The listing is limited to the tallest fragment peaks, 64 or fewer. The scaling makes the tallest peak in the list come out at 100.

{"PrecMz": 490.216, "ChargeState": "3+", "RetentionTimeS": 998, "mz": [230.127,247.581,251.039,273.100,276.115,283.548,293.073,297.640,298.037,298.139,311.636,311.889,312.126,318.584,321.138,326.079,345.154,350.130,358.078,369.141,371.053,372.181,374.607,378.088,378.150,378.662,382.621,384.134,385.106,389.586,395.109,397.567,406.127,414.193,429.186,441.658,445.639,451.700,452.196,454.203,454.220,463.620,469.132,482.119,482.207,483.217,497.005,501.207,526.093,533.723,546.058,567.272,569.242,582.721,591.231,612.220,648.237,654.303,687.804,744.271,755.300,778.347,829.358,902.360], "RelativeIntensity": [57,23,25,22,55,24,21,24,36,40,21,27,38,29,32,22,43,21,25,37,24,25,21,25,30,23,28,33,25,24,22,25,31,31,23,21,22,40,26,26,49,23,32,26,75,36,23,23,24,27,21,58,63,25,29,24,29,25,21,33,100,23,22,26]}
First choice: QFSHS[-18.0106]ADFYDAAK, 40%; else QFS[-18.0106]HSADFYDAAK, 35%; else QFSHSAD[-18.0106]FYDAAK, 5%
Peak labels (top candidate):
276.115	b5-H2O²⁺
311.636	b6-H2O²⁺
312.126	b6-NH3²⁺
345.154	b3-H2O
350.130	internal-YDA
378.150	b7²⁺
451.700	b8²⁺
482.207	b4-H2O
567.272	y5
569.242	b5
755.300	b7
829.358	y7
902.360	b8

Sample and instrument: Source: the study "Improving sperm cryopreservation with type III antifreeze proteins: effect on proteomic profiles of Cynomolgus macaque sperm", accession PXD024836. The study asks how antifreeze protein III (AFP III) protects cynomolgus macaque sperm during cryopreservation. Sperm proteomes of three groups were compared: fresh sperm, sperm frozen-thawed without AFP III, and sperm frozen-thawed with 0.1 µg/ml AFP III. The sample: organism: Macaca fascicularis; material: sperm. Proteolysis: trypsin. The experiment used timsTOF Pro as its mass spectrometer.